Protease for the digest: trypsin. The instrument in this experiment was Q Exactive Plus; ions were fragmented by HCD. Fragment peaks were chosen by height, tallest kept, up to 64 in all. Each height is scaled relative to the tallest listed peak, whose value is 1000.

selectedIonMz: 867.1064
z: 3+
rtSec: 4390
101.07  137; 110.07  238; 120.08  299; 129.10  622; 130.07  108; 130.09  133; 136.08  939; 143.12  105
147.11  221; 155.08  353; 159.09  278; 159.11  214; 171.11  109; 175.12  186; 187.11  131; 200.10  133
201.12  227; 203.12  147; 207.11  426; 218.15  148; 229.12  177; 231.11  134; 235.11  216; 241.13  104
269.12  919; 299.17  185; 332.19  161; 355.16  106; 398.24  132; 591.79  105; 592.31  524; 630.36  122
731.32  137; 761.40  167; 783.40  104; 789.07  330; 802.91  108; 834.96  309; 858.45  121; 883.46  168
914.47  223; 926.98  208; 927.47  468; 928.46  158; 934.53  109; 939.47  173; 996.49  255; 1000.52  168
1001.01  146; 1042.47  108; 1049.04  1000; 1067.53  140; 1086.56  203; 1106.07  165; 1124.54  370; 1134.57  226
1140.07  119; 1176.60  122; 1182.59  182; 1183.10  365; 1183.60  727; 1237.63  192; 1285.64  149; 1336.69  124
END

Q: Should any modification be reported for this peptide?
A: Negative.

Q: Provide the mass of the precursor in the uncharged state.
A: Take the m/z, subtract 1.00728, multiply what remains by 3, and you get 2598.297 Da.

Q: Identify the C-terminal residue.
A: Lysine [K].

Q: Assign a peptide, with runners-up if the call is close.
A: YAPGNPFSSERPLPPEVMANINAK, secure, 99%

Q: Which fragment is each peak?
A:
immonium F: 120.08
y1-H2O: 129.10
y1-NH3: 130.09
immonium Y: 136.08
y1: 147.11
int PG: 155.08
y2-NH3: 201.12
int VM-CO: 203.12
a2: 207.11
y2: 218.15
int EV: 229.12
int VM: 231.11
b2: 235.11
int PGN: 269.12
int ANI: 299.17
y3: 332.19
y11²⁺: 592.31
y6: 630.36
y7: 761.40
y22³⁺: 789.07
y16²⁺: 883.46
y17²⁺: 926.98
y18²⁺: 1000.52
y19²⁺: 1049.04
y10: 1086.56
y20²⁺: 1106.07
b21²⁺: 1134.57
b22-H2O²⁺: 1182.59
y22²⁺: 1183.10
y11: 1183.60